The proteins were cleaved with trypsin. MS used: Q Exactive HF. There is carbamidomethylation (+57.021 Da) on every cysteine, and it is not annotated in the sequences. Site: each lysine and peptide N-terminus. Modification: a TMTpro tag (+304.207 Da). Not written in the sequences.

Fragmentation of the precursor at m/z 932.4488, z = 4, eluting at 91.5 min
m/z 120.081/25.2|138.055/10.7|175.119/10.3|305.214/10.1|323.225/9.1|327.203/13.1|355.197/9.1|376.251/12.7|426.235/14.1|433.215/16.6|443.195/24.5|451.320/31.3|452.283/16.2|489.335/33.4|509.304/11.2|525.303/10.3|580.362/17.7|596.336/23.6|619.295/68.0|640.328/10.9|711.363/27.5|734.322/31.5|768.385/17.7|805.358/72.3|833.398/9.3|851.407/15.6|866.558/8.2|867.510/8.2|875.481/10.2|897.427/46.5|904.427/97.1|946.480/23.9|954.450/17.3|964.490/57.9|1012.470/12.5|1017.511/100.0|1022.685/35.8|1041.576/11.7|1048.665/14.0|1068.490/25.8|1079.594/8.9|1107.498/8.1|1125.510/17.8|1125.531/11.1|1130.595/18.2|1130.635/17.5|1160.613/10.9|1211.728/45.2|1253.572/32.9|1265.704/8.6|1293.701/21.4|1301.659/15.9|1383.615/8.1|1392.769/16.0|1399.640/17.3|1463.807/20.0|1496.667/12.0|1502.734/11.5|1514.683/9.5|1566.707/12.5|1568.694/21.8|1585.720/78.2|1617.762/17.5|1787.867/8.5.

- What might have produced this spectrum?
  FGSN(+0.98)GEGNGQFNAPTGVAVDSNGNIIVADWGNSR, 0.99

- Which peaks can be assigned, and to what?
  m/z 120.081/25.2 [immonium F]|138.055/10.7 [unknown]|175.119/10.3 [y1]|305.214/10.1 [cleaved tag]|323.225/9.1 [unknown]|327.203/13.1 [int(GVAV)]|355.197/9.1 [int(PTGV)]|376.251/12.7 [unknown]|426.235/14.1 [int(PTGVA)]|433.215/16.6 [y4]|443.195/24.5 [unknown]|451.320/31.3 [unknown]|452.283/16.2 [b1]|489.335/33.4 [unknown]|509.304/11.2 [b2]|525.303/10.3 [int(PTGVAV)]|580.362/17.7 [unknown]|596.336/23.6 [b3]|619.295/68.0 [y5]|640.328/10.9 [unknown]|711.363/27.5 [b4]|734.322/31.5 [y6]|768.385/17.7 [b5]|805.358/72.3 [y7]|833.398/9.3 [unknown]|851.407/15.6 [unknown]|866.558/8.2 [unknown]|867.510/8.2 [unknown]|875.481/10.2 [unknown]|897.427/46.5 [b6]|904.427/97.1 [y8]|946.480/23.9 [unknown]|954.450/17.3 [b7]|964.490/57.9 [unknown]|1012.470/12.5 [unknown]|1017.511/100.0 [y9]|1022.685/35.8 [unknown]|1041.576/11.7 [unknown]|1048.665/14.0 [unknown]|1068.490/25.8 [b8]|1079.594/8.9 [unknown]|1107.498/8.1 [b9-H2O]|1125.510/17.8 [b9]|1125.531/11.1 [unknown]|1130.595/18.2 [y10]|1130.635/17.5 [unknown]|1160.613/10.9 [unknown]|1211.728/45.2 [unknown]|1253.572/32.9 [b10]|1265.704/8.6 [unknown]|1293.701/21.4 [unknown]|1301.659/15.9 [y12]|1383.615/8.1 [b11-NH3]|1392.769/16.0 [unknown]|1399.640/17.3 [unknown]|1463.807/20.0 [unknown]|1496.667/12.0 [b12-H2O]|1502.734/11.5 [y14]|1514.683/9.5 [b12]|1566.707/12.5 [unknown]|1568.694/21.8 [b13-NH3]|1585.720/78.2 [b13]|1617.762/17.5 [y15]|1787.867/8.5 [y17].